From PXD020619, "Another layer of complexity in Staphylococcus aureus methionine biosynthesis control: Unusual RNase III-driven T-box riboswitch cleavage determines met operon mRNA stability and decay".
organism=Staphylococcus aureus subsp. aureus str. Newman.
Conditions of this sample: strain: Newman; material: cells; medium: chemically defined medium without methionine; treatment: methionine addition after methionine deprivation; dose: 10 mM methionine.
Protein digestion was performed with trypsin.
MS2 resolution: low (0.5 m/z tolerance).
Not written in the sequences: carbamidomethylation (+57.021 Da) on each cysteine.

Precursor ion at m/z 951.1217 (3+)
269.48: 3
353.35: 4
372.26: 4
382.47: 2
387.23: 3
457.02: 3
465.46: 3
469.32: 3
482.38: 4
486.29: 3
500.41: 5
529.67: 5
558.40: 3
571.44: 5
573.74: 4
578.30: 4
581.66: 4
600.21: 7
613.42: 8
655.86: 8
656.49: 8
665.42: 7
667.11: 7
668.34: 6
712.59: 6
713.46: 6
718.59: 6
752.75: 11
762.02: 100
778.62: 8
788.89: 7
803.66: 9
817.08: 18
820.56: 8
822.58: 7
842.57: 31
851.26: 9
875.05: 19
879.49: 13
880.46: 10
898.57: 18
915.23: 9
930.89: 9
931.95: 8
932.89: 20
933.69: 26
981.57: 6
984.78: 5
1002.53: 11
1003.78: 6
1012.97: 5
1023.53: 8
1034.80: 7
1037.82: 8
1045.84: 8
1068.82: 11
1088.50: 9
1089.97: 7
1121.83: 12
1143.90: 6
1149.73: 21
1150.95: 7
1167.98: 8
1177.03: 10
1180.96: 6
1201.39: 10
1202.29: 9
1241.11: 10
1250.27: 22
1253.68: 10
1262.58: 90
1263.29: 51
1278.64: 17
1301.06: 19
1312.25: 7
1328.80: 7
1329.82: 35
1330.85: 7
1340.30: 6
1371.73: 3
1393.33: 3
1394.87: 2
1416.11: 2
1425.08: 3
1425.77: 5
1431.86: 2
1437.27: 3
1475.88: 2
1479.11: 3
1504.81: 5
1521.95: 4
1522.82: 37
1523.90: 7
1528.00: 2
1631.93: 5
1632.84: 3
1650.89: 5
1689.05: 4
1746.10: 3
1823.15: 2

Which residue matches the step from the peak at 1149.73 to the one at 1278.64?
The match is glutamate (E): gap 128.91, residue mass 129.04.

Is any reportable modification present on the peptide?
Yes, list a heavy SILAC label on K2 and a heavy SILAC label on K24.

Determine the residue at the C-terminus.
Lysine, written K.

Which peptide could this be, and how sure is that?
SK(+8.01)EIGTFETSIQPFEDCCTIFTPK(+8.01) (confidence 99%)

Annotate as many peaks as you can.
482.38 -> y4-18, 500.41 -> y4, 613.42 -> y5, 656.49 -> b12-18^2, 665.42 -> b12^2, 762.02 -> y12^2, 778.62 -> b14-18^2, 817.08 -> y13-18^2, 1149.73 -> y9, 1167.98 -> b20-18^2 or b20-17^2, 1177.03 -> b20^2, 1241.11 -> b21-18^2 or y21-18^2, 1250.27 -> y21^2 or b21^2, 1278.64 -> y10, 1301.06 -> b22^2, 1329.82 -> b12, 1330.85 -> b12+i, 1425.77 -> y11, 1504.81 -> y12-18, 1522.82 -> y12, 1523.90 -> y12+i, 1650.89 -> y13

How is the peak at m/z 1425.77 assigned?
The signal at m/z 1425.77 is annotated y11: the last 11 residues (FEDCCTIFTPK), charge 1+.

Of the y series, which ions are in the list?
y4, y5, y9, y10, y11, y12 and y13.

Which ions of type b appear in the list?
b12, b20 and b22.

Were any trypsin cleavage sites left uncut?
No missed sites.